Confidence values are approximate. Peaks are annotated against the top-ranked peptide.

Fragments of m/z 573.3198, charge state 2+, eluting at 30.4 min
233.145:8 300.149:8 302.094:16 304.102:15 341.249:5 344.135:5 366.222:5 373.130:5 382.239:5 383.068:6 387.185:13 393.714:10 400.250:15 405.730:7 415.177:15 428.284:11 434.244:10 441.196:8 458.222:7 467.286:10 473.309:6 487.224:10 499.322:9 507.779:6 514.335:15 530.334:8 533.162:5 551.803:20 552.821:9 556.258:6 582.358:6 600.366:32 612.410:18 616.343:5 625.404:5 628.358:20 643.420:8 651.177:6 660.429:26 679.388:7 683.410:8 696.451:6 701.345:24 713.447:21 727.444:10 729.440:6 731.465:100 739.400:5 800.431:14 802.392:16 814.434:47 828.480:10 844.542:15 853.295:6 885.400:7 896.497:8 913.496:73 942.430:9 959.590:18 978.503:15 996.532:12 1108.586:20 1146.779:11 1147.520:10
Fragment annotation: [(731.465, "y7"), (913.496, "b9"), (814.434, "b8"), (660.429, "y6"), (701.345, "b7"), (713.447, "y7-H2O"), (959.590, "y9"), (302.094, "b3"), (415.177, "b4"), (844.542, "y8"), (387.185, "a4"), (996.532, "b10-H2O"), (428.284, "SKIV internal"), (233.145, "y2"), (507.779, "b10^2+")]
Assignment: ADDLASKIVTL (99%)
Elemental formula: C50H88N12O18 | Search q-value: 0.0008 | Specificity: one end was not made by the enzyme | Order not shown by the fragments: A1-D2, S6-K7

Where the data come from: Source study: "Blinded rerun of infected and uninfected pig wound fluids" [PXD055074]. The sample is from Sus scrofa domesticus. The sample: material: wound fluid from dressing; time: 24 hours post infection (day 1); extract: endogenous peptides (30 kDa filtrate). Digestion of the proteins employed trypsin. For these measurements the instrument was timsTOF HT.